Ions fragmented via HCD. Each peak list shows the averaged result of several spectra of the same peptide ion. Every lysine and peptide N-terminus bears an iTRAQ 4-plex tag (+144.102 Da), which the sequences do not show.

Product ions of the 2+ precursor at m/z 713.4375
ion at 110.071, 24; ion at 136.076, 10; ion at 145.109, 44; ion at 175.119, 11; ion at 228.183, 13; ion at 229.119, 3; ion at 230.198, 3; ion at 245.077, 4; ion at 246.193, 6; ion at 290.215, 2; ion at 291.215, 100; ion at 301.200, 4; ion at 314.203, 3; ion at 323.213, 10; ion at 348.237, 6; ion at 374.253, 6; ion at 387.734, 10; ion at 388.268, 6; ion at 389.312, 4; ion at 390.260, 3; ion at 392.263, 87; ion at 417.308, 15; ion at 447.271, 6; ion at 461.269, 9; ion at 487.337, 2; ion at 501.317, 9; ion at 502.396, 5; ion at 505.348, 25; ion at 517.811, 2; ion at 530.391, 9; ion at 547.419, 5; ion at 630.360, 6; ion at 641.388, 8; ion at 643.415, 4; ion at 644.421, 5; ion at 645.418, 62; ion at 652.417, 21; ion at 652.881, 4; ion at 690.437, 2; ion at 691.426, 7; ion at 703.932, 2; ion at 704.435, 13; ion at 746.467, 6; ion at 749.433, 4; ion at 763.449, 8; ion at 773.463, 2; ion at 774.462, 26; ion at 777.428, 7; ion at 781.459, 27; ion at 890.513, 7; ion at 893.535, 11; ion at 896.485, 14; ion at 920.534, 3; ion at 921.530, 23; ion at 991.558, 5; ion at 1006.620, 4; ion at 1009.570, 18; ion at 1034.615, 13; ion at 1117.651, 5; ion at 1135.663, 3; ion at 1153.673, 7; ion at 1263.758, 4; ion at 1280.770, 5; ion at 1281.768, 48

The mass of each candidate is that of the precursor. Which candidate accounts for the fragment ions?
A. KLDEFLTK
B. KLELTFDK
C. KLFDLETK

Select A (KLDEFLTK). Matched b and y ions: 17 for A, 6 for B and 10 for C.

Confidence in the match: 0.99
Ions assigned:
291.215: y1 +K
392.263: y2 +T
505.348: y3 +L
652.417: y4 +F
781.459: y5 +E
896.485: y6 +D
1009.570: y7 +L
417.308: b1 +K
530.391: b2 +L
645.418: b3 +D
774.462: b4 +E
387.734: b4^2
921.530: b5 +F
461.269: b5^2
1034.615: b6 +L
517.811: b6^2
1135.663: b7 +T
374.253: y2-18
487.337: y3-18
763.449: y5-18
991.558: y7-18
1117.651: b7-18
389.312: a1
502.396: a2
746.467: a4
893.535: a5
1006.620: a6
704.435: precursor-18^2
229.119: int. LD
245.077: int. DE
145.109: cleaved tag